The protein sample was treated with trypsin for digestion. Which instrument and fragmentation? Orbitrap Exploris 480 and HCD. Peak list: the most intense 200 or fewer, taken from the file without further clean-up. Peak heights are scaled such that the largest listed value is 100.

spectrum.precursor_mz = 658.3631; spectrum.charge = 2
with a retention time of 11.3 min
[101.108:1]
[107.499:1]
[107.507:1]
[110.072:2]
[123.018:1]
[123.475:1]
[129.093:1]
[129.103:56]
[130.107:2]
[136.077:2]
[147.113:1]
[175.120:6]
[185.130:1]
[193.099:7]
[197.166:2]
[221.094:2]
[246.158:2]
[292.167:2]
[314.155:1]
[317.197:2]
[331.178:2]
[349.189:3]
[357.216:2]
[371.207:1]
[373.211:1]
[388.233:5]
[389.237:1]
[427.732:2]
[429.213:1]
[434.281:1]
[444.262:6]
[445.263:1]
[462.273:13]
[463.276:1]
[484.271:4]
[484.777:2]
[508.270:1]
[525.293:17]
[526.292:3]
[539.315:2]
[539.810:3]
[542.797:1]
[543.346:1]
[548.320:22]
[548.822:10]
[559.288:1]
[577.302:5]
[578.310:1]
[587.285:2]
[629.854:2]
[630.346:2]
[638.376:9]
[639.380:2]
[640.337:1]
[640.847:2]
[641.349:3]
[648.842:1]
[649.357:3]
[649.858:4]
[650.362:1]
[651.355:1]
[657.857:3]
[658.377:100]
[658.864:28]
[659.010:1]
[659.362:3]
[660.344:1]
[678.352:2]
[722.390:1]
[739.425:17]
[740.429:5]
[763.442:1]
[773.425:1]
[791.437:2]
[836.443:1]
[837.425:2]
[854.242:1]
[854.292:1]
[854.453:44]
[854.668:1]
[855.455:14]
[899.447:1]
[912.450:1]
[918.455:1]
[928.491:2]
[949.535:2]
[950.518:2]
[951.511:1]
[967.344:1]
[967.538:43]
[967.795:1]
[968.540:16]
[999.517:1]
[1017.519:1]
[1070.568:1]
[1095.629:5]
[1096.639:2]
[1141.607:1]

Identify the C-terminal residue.
Arginine (R)

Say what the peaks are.
175.120: y1; 246.158: y2; 317.197: y3; 388.233: y4; 525.293: y5; 638.376: y6; 739.425: y7; 854.453: y8; 427.732: y8++; 967.538: y9; 484.271: y9++; 1095.629: y10; 548.320: y10++; 629.854: y11++; 221.094: b2; 349.189: b3; 462.273: b4; 577.302: b5; 678.352: b6; 791.437: b7; 928.491: b8; 1070.568: b10; 1141.607: b11; 371.207: y4-NH3; 508.270: y5-NH3; 722.390: y7-NH3; 836.443: y8-H2O; 837.425: y8-NH3; 949.535: y9-H2O; 950.518: y9-NH3; 539.315: y10-H2O++; 539.810: y10-NH3++; 331.178: b3-H2O; 444.262: b4-H2O; 559.288: b5-H2O; 660.344: b6-H2O; 773.425: b7-H2O; 193.099: a2; 434.281: a4; 763.442: a7; 649.357: prec-H2O++; 649.858: prec-NH3++; 292.167: internal YK; 357.216: internal KLD; 101.108: Imm-K; 110.072: Imm-H; 136.077: Imm-Y; 389.237: y4 M+1; 445.263: b4-H2O M+1; 463.276: b4 M+1; 484.777: y9++ M+1; 526.292: y5 M+1; 548.822: y10++ M+1; 578.310: b5 M+1; 639.380: y6 M+1; 650.362: prec-NH3++ M+1; 740.429: y7 M+1; 855.455: y8 M+1; 968.540: y9 M+1; 1096.639: y10 M+1

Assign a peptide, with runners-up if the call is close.
1) GYKLDTIHAAAR, probability 0.99